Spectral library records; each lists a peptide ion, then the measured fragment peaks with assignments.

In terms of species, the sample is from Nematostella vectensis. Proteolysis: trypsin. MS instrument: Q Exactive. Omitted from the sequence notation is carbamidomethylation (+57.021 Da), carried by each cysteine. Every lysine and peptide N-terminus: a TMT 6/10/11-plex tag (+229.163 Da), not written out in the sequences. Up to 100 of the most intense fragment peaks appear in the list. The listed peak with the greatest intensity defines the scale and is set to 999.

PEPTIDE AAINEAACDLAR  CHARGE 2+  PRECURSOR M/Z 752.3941
100.103 22
101.071 38
102.055 49 imm E
110.071 96
112.087 69 imm R-NH3
114.066 37
115.086 57
116.070 54
120.080 29
133.042 105 imm C(cam)
136.075 48
140.046 124
155.081 29
157.108 32 y1-H2O
157.133 37 int(AI-CO)
158.092 134 y1-NH3
168.065 23
175.118 667 y1
176.159 112
185.128 27 int(AI)
188.159 118
201.122 32 int(DL-CO)
212.102 22
226.118 26
229.118 22 int(DL)
229.129 96 y2-NH3
230.169 911 whole tag
244.092 49 int(NE)
246.155 71 y2
248.180 65
256.091 27
273.211 263 a1
276.064 95 int(CD)
287.190 23
301.206 399 b1
307.103 32
315.128 27 int(NEA)
324.201 33
331.216 45
342.213 52 y3-NH3
344.248 125 a2
347.100 71 int(ACD)
356.196 29
359.211 130
359.238 698 y3
364.709 152
372.243 493 b2
376.274 122
386.166 28 int(NEAA)
389.147 31 int(CDL)
400.228 141
418.136 27 int(AACD)
433.294 28
435.747 72
444.300 23
447.312 30
457.239 24 y4-NH3
457.332 82 a3
459.239 84
469.330 25
472.294 43
474.265 41 y4
485.327 222 b3
489.357 24
493.774 26
572.322 24
575.368 50
599.369 182 b4
634.295 26 y5
655.399 24
669.425 45
700.417 70 a5
705.334 68 y6
706.886 55
728.411 235 b5
743.385 46 precursor-H2O(2+)
776.369 223 y7
799.447 227 b6
870.485 212 b7
897.526 23
905.413 82 y8
929.476 56
932.519 28
1002.423 44 y9-NH3
1002.514 36 a8
1019.453 233 y9
1030.509 38 b8
1045.603 25
1128.515 23 b9-NH3
1132.538 215 y10
1145.541 356 b9
1189.611 25
1203.573 309 y11
1255.622 34
1258.620 53 b10
1274.609 179
1328.620 89
1345.642 121
1346.643 999
1486.745 126
Est. probability: 0.99

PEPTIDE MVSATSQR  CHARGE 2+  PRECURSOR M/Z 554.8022
101.071 64 imm Q
105.066 27
110.071 33
112.087 76 imm R-NH3
115.086 32
116.070 59
133.042 27
136.075 17
140.046 14
145.132 17
154.060 14
157.107 16 y1-H2O
158.092 82 y1-NH3
158.135 18
171.076 30
173.148 14
175.118 399 y1
175.155 17
176.159 65
188.159 76
216.097 59
229.165 18
230.169 589 whole tag
242.112 20
248.146 14
268.139 31
273.211 18
286.150 66 y2-NH3
295.201 35
301.242 84
303.176 24 y2
310.149 14
317.201 17
320.133 21
329.237 49
333.214 84 a1
338.144 38
351.195 20
356.155 46
361.209 205 b1
373.182 36 y3-NH3
376.274 66
380.713 14
388.238 23
390.208 30 y3
391.711 13
392.269 21
432.283 34 a2
457.202 15
459.311 30
460.277 122 b2
474.228 16 y4-NH3
491.255 16 y4
494.290 21
500.620 35
500.953 15
523.785 15
529.300 20 b3-H2O
532.787 63
539.796 32
547.310 139 b3
552.308 63
558.343 37
560.322 15
562.294 36 y5
577.348 23
586.338 35
588.356 23
590.353 31 a4
600.334 29 b4-H2O
618.345 173 b4
623.379 54
649.324 117 y6
651.375 67
675.360 37
691.400 28 a5
701.384 56 b5-H2O
716.411 58
719.393 146 b5
730.388 35 y7-H2O
748.392 178 y7
778.427 17 a6
782.414 16
787.429 19
788.415 62 b6-H2O
806.424 61 b6
815.480 32
823.452 28
879.430 97
886.515 20
887.514 104
907.443 21
913.583 21
933.448 66
950.467 147
951.464 753
958.605 38
972.620 19
1044.642 999
1090.580 81
Est. probability: 0.99

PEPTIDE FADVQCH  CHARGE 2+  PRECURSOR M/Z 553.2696
101.071 114 imm Q
110.071 819 imm H
112.087 13
116.016 40
120.081 13 imm F
133.043 204 imm C(cam)
136.076 30
146.092 11
156.076 906 y1
158.092 16
163.097 12
175.119 60
176.159 32
179.092 18
188.159 21
207.087 18
225.098 41
228.134 23 int(VQ)
230.170 225 whole tag
248.180 13
252.108 10
253.075 37
270.101 21
280.086 11
281.069 49
289.096 16 int(QC)
298.096 172 y2-H2O
316.106 202 y2
331.217 21
345.196 14
349.243 43 a1
376.275 18
376.676 12
377.238 106 b1
388.164 13 int(VQC)
418.321 19
420.280 21 a2
426.155 23 y3-H2O
427.139 55 y3-NH3
444.166 11 y3
446.244 29
447.317 13
448.275 95 b2
463.271 20
465.304 15
475.734 11
482.255 42
491.317 24
501.246 10
515.265 16
535.368 13
543.232 19 y4
544.754 20 precursor-NH3(2+)
562.301 15
563.301 999 b3
578.280 14
579.308 14
606.274 59
615.287 29
634.374 43 a4
648.365 11
661.385 16
662.369 360 b4
677.346 16
679.396 107
705.343 27
729.297 12 y6
747.434 19
762.434 88 a5
775.427 14
790.428 287 b5
807.453 25
839.378 27
859.448 41
905.437 31
922.462 100 a6
933.427 11 b6-NH3
947.527 31
948.401 11
950.458 50 b6
Est. probability: 0.99

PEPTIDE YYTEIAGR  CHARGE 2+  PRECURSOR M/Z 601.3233
100.050 50
100.103 22
101.071 31
102.055 92 imm E
110.071 179
112.087 147 imm R-NH3
115.086 77
116.070 91
120.081 125
136.075 107 imm Y
140.046 29
156.076 37
157.107 37 y1-H2O
157.132 26
158.092 272 y1-NH3
170.059 19
172.107 40
173.148 33
175.118 500 y1
175.155 24
176.159 143
185.127 22
188.159 119
215.113 142 y2-NH3
215.137 24
230.169 999 whole tag
231.096 25
232.140 61 y2
248.179 48
265.116 19
273.211 34
286.150 129 y3-NH3
303.176 64 y3
317.201 51
320.168 31
327.132 21
330.231 37
344.178 21 int(TEI)
358.227 43
365.238 136 a1
375.232 28
376.148 38 int(YTE-H2O)
376.274 305
384.690 36
393.232 183 b1
394.158 33 int(YTE)
395.187 50
399.233 21 y4-NH3
416.260 223 y4
436.273 26
447.312 19
459.274 31
464.268 21
471.309 28
489.355 19
490.317 91
504.331 24
528.297 32 a2
541.774 23
550.293 21
556.294 144 b2
557.275 80
568.331 104
569.313 33
579.309 58
579.969 25
591.273 33
592.317 33 precursor-H2O(2+)
629.254 22
633.370 21
635.355 64
639.330 61 b3-H2O
646.350 94 y6
657.342 134 b3
690.361 30
704.339 20
714.396 74
722.888 23
734.401 29
742.353 22
748.397 32
758.389 119 a4
768.374 40 b4-H2O
785.426 27
786.383 549 b4
809.411 243 y7
822.447 25
826.359 23
826.423 33
871.476 47 a5
899.467 165 b5
931.488 20
934.409 24
970.505 110 b6
972.474 142
1000.475 31
1026.486 78
1043.509 219
1044.507 875
1088.622 75
Est. probability: 0.99

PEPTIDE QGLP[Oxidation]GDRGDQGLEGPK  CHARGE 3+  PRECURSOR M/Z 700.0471
101.071 59 imm Q
101.100 32
102.055 25 imm E
115.086 23
140.047 25
143.117 43 int(GL-CO)
155.081 26 int(GP)
158.135 52
171.076 21 int(P[Oxidation]G)
171.112 26 int(GL)
173.055 18 int(GD)
176.159 278
186.086 19 int(QG)
188.159 126
200.102 18
218.149 23
229.165 28
230.169 954 whole tag
247.195 51
257.123 21
286.102 31 int(P[Oxidation]GD)
298.174 20
312.129 24
315.201 74
329.155 51 int(GDR)
330.232 184 a1
358.227 369 b1
372.223 85
376.274 185 y1
400.180 20
415.248 261 b2
425.177 60
473.327 406 y2
500.337 219 a3
501.265 20
512.338 23 y3-H2O
528.332 711 b3
530.348 814 y3
570.789 18
597.223 82
614.249 54 int(P[Oxidation]GDRGD)
634.843 40 y10-NH3(2+)
641.379 110 b4
659.390 286 y4
698.401 39 b5
715.426 17
756.357 19
772.474 65 y5
782.302 19
782.403 22
784.350 34
799.428 20
813.426 279 b6
813.905 65
829.496 154 y6
939.542 37 y7-H2O
940.529 117 y7-NH3
957.553 225 y7
961.497 43
969.528 113 b7
983.451 81
1009.520 22 b8-NH3
1026.550 21 b8
1041.455 22
1043.574 39
1069.591 75
1124.552 101 b9-NH3
1127.574 44
1141.575 923 b9
1211.556 19
1241.637 21 a10
1252.606 24 b10-NH3
1269.635 52 b10
1285.700 437 y10
1292.608 24
1298.663 18 a11
1309.629 123 b11-NH3
1326.657 60 b11
1383.705 23 y11-NH3
1410.649 31
1411.743 89 a12
1439.735 89 b12
1457.745 20 y12
1540.785 86 a13
1551.758 20 b13-NH3
1553.773 54 y13-NH3
1568.779 303 b13
1582.760 32
1683.880 44 y14
1722.865 32 b15
1740.892 352 y15
1764.834 18
1781.868 87
1851.937 75
1868.958 144
1903.995 31
1905.960 64
1922.975 256
1939.996 999
2080.112 121
Est. probability: 0.90

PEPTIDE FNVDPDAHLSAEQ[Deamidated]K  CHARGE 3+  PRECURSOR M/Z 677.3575
110.071 999 imm H
166.060 13
176.159 33
181.108 56 int(AH-CO)
188.159 15
192.076 29
209.103 120 int(AH)
213.086 86 int(DP)
223.154 54 int(HL-CO)
230.169 188 whole tag
251.149 66 int(HL)
284.123 31 int(PDA)
322.186 37 int(AHL)
328.113 14 int(DPD)
349.242 18 a1
352.123 11
375.176 19
376.274 125 y1
377.237 49 b1
393.187 44
409.218 11 int(AHLS)
421.181 52 int(PDAH)
491.280 74 b2
505.316 108 y2
506.271 18
534.265 20 int(PDAHL)
562.353 29 a3
590.347 59 b3
616.348 17 y3-H2O
621.298 11 int(PDAHLS)
633.392 12
634.357 95 y3
688.346 12 b4-NH3
704.373 12
705.373 545 b4
774.417 26 y5-H2O
792.427 401 y5
887.500 19 y6-H2O
905.511 202 y6
917.453 262 b6
960.496 29 a7
988.489 308 b7
1024.559 18 y7-H2O
1042.569 42 y7
1079.543 14
1097.554 58 a8
1113.605 24 y8
1125.548 78 b8
1196.613 24
1238.630 12 b9
1307.660 25 b10-H2O
1325.679 37
Est. probability: 0.99